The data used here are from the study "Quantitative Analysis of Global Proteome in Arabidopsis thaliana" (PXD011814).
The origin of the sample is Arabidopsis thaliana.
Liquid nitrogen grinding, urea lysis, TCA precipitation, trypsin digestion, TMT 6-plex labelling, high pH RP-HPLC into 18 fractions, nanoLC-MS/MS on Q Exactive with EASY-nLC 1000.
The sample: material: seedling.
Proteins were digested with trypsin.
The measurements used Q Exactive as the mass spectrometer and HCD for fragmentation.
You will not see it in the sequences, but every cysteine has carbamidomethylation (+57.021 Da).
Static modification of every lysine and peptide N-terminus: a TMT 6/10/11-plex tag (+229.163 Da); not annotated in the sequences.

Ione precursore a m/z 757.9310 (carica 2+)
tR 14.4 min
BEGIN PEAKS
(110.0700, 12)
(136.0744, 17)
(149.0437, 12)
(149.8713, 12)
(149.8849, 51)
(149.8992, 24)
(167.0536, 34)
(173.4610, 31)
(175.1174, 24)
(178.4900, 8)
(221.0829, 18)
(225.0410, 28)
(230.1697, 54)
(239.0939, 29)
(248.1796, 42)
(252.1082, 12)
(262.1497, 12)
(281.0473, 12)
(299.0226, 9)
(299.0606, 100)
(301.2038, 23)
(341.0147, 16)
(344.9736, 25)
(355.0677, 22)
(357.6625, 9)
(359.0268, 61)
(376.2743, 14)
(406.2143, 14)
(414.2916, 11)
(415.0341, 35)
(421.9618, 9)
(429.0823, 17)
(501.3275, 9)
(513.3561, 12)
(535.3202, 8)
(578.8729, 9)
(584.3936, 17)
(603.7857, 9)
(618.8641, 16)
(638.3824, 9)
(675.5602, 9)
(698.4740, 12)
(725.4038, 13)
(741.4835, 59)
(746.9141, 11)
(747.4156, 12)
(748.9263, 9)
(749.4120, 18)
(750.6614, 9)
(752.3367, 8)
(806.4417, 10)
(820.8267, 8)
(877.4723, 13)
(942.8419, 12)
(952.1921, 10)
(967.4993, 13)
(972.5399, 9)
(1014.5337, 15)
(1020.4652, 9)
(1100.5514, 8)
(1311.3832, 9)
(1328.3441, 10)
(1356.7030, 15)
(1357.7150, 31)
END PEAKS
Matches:
  ALSHAEEATK, probability 90%
Modified residues: only the fixed ones | Chemical formula: C60[13C]8H113N15[15N]2O21 | Calculated monoisotopic mass: 1513.8506 Da | Error: -2.1 ppm | Explained intensity: 17% | Bonds covered: 7 of 9 | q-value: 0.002 | Observed mass: 1513.847 Da
Marked peaks: 230.1697 whole tag; 301.2038 b1; 749.4120 parent-NH3++; 1014.5337 y7; 376.2743 y1; 877.4723 y6; 967.4993 b7; 110.0700 imm. H; 414.2916 b2; 806.4417 y5; 748.9263 parent-H2O++; 501.3275 b3; 638.3824 b4